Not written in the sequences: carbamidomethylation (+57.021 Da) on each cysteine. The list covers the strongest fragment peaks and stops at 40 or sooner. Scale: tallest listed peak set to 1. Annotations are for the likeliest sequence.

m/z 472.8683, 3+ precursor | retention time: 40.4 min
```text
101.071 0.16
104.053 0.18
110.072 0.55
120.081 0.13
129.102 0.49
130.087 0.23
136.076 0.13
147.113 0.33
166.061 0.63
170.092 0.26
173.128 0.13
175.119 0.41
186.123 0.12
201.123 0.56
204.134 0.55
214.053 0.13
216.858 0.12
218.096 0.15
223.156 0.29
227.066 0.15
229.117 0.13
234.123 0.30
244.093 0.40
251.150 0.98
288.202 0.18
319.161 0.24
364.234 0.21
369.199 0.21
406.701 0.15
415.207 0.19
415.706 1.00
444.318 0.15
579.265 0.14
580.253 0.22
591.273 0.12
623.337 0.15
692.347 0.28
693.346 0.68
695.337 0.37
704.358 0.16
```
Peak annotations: none
Candidate: no reliable match

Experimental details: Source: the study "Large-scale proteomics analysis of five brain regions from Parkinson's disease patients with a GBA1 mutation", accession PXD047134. The biological material was derived from Homo sapiens. Experimental condition: material: brain tissue; clinical group: idiopathic Parkinson's disease. Proteolytic enzyme: trypsin. Fragmentation by HCD; spectra measured on Q Exactive HF.